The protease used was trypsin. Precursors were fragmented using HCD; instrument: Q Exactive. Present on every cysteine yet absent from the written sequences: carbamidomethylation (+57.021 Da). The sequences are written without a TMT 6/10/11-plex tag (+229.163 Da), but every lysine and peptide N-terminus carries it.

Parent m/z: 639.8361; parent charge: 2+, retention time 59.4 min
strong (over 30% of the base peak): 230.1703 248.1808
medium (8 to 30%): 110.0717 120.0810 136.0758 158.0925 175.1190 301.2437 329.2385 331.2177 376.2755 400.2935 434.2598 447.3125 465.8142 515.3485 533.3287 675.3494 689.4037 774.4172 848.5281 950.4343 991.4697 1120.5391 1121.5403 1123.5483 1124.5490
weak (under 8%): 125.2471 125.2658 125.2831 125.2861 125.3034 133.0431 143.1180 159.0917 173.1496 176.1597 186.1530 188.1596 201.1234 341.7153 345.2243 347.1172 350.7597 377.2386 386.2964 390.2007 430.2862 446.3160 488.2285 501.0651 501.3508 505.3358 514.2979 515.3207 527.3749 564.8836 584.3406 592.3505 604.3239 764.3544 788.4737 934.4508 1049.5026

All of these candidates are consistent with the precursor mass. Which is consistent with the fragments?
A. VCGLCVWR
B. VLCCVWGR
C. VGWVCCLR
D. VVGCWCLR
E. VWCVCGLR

Candidate E: VWCVCGLR.

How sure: 0.99
Explained peaks: tag ion (230.1703) | y1 (175.1190) | y7 (950.4343) | a1 (301.2437) | b3 (675.3494) | b1 (329.2385) | b6 (991.4697) | b4 (774.4172) | y1-NH3 (158.0925) | imm. C(cam) (133.0431) | imm. W (159.0917) | y6 (764.3544) | y4-NH3 (488.2285) | b5 (934.4508) | b2 (515.3207) | y5 (604.3239) | y3 (345.2243)